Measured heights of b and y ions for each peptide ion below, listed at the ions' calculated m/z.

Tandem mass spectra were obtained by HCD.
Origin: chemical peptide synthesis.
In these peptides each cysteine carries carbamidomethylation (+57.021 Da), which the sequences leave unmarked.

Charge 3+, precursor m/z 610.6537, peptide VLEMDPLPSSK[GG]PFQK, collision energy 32
m=147.113 h=8 y1
m=213.160 h=26 b2
m=275.171 h=3 y2
m=342.202 h=10 b3
m=422.240 h=3 y3
m=468.251 h=2 y7(2+)
m=473.243 h=1 b4
m=516.777 h=60 y8(2+)
m=519.293 h=44 y4
m=573.319 h=3 y9(2+)
m=588.270 h=12 b5
m=621.846 h=9 y10(2+)
m=656.334 h=3 b11(2+)
m=679.359 h=3 y11(2+)
m=685.323 h=7 b6
m=761.430 h=5 y5
m=798.407 h=5 b7
m=809.401 h=3 y13(2+)
m=848.462 h=10 y6
m=935.495 h=17 y7
m=1032.547 h=100 y8
m=1145.631 h=2 y9
m=1242.684 h=10 y10
m=1357.711 h=2 y11

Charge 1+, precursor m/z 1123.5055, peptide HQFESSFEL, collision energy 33
m=266.125 h=100 b2
m=413.193 h=30 b3
m=542.236 h=36 b4
m=629.268 h=16 b5
m=716.300 h=14 b6
m=863.368 h=14 b7
m=992.411 h=33 b8

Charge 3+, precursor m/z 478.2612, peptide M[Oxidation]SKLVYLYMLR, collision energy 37
m=175.119 h=35 y1
m=235.075 h=4 b2
m=288.203 h=20 y2
m=291.657 h=1 y4(2+)
m=363.170 h=7 b3
m=419.243 h=47 y3
m=476.254 h=14 b4
m=575.322 h=18 b5
m=582.307 h=100 y4
m=643.370 h=2 y10(2+)
m=695.391 h=31 y5
m=851.470 h=1 b7
m=858.454 h=7 y6

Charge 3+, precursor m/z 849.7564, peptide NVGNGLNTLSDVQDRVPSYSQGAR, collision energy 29
m=175.119 h=5 y1
m=214.119 h=40 b2
m=271.140 h=9 b3
m=385.183 h=2 b4
m=433.212 h=2 y8(2+)
m=442.204 h=4 b5
m=518.268 h=1 y5
m=555.289 h=1 b6
m=560.797 h=18 y10(2+)
m=618.310 h=4 y11(2+)
m=681.331 h=1 y6
m=682.339 h=5 y12(2+)
m=731.873 h=43 y13(2+)
m=768.363 h=1 y7
m=770.379 h=1 b8
m=789.387 h=14 y14(2+)
m=832.903 h=49 y15(2+)
m=865.416 h=21 y8
m=889.445 h=32 y16(2+)
m=890.453 h=15 b17(2+)
m=939.969 h=38 y17(2+)
m=964.485 h=4 y9
m=996.990 h=77 y18(2+)
m=1053.532 h=16 y19(2+)
m=1082.043 h=39 y20(2+)
m=1120.586 h=6 y10
m=1123.046 h=2 b21(2+)
m=1139.065 h=21 y21(2+)
m=1151.557 h=2 b22(2+)
m=1167.575 h=100 y22(2+)

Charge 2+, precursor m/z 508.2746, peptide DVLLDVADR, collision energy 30
m=175.119 h=12 y1
m=215.103 h=70 b2
m=290.146 h=2 y2
m=328.187 h=35 b3
m=344.685 h=2 y6(2+)
m=361.183 h=12 y3
m=401.227 h=4 y7(2+)
m=441.271 h=2 b4
m=460.251 h=34 y4
m=556.298 h=2 b5
m=575.278 h=100 y5
m=688.362 h=91 y6
m=801.446 h=69 y7

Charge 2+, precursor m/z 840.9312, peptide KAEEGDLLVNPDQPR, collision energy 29
m=175.119 h=8 y1
m=200.139 h=14 b2
m=272.172 h=29 y2
m=329.182 h=18 b3
m=400.230 h=92 y3
m=458.225 h=15 b4
m=515.257 h=11 y4
m=612.310 h=94 y5
m=630.273 h=33 b6
m=726.353 h=100 y6
m=743.357 h=23 b7
m=776.884 h=2 y14(2+)
m=825.421 h=92 y7
m=856.441 h=32 b8
m=938.505 h=74 y8
m=955.509 h=29 b9
m=1051.589 h=65 y9
m=1069.552 h=22 b10
m=1166.605 h=22 b11
m=1223.638 h=62 y11
m=1281.632 h=18 b12
m=1352.680 h=41 y12
m=1409.691 h=5 b13
m=1481.723 h=35 y13
m=1552.760 h=39 y14

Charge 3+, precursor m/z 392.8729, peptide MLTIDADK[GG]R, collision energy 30
m=175.119 h=10 y1
m=245.132 h=17 b2
m=302.164 h=2 y4(2+)
m=346.180 h=7 b3
m=359.678 h=2 y5(2+)
m=416.220 h=4 y6(2+)
m=417.257 h=48 y2
m=466.743 h=2 y7(2+)
m=532.284 h=16 y3
m=574.291 h=1 b5
m=603.321 h=29 y4
m=718.348 h=100 y5
m=831.432 h=17 y6
m=932.480 h=5 y7

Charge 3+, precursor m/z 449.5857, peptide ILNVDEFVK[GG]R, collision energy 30
m=175.119 h=19 y1
m=227.175 h=23 b2
m=258.666 h=3 y3(2+)
m=332.200 h=4 y4(2+)
m=341.218 h=14 b3
m=417.257 h=62 y2
m=440.287 h=3 b4
m=503.769 h=9 y7(2+)
m=516.325 h=60 y3
m=555.314 h=5 b5
m=560.791 h=5 y8(2+)
m=617.333 h=4 y9(2+)
m=663.394 h=45 y4
m=684.356 h=6 b6
m=792.436 h=32 y5
m=907.463 h=100 y6
m=1006.532 h=20 y7
m=1120.575 h=2 y8

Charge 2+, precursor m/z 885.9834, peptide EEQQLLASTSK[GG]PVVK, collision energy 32
m=147.113 h=6 y1
m=246.181 h=16 y2
m=259.092 h=7 b2
m=387.151 h=16 b3
m=442.302 h=100 y4
m=515.210 h=21 b4
m=628.294 h=20 b5
m=684.440 h=10 y5
m=741.378 h=7 b6
m=771.472 h=15 y6
m=812.415 h=3 b7
m=872.520 h=20 y7
m=959.552 h=54 y8
m=1030.589 h=83 y9
m=1143.673 h=58 y10
m=1256.757 h=22 y11
m=1384.816 h=7 y12

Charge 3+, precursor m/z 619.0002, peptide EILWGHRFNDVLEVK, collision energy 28
m=147.113 h=20 y1
m=243.134 h=46 b2
m=246.181 h=49 y2
m=356.218 h=12 b3
m=375.224 h=3 y3
m=488.308 h=3 y4
m=542.297 h=2 b4
m=560.311 h=7 y9(2+)
m=587.376 h=8 y5
m=628.841 h=15 y10(2+)
m=634.812 h=7 b10(2+)
m=657.352 h=95 y11(2+)
m=684.346 h=20 b11(2+)
m=740.888 h=7 b12(2+)
m=750.391 h=100 y12(2+)
m=805.410 h=24 b13(2+)
m=806.933 h=100 y13(2+)
m=816.446 h=2 y7
m=854.944 h=2 b14(2+)
m=863.475 h=2 y14(2+)
m=963.515 h=2 y8
m=1367.686 h=3 b11

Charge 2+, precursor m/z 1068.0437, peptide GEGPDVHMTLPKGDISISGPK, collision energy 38
m=147.113 h=19 y1
m=187.071 h=7 b2
m=244.166 h=58 y2
m=301.187 h=64 y3
m=388.219 h=100 y4
m=456.173 h=6 b5
m=501.303 h=21 y5
m=588.335 h=38 y6
m=692.300 h=57 b7
m=701.419 h=42 y7
m=823.340 h=27 b8
m=873.468 h=36 y9
m=924.388 h=9 b9
m=1037.472 h=39 b10
m=1098.615 h=99 y11
m=1211.699 h=12 y12
m=1312.747 h=12 y13
m=1443.788 h=9 y14

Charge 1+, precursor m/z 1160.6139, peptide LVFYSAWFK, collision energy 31
m=147.113 h=12 y1
m=213.160 h=62 b2
m=294.181 h=52 y2
m=360.228 h=48 b3
m=480.261 h=100 y3
m=551.298 h=58 y4
m=638.330 h=45 y5
m=681.361 h=37 b6
m=801.393 h=36 y6
m=867.440 h=30 b7
m=948.461 h=37 y7

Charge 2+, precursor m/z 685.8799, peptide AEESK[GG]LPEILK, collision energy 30
m=147.113 h=27 y1
m=201.087 h=51 b2
m=260.197 h=34 y2
m=330.130 h=14 b3
m=373.281 h=11 y3
m=477.803 h=4 y7(2+)
m=502.324 h=10 y4
m=521.319 h=14 y8(2+)
m=585.840 h=12 y9(2+)
m=599.376 h=100 y5
m=650.361 h=6 y10(2+)
m=659.299 h=8 b5
m=712.460 h=54 y6
m=772.384 h=24 b6
m=954.598 h=20 y7
m=998.479 h=8 b8
m=1041.630 h=33 y8
m=1111.563 h=11 b9
m=1170.673 h=22 y9
m=1224.647 h=7 b10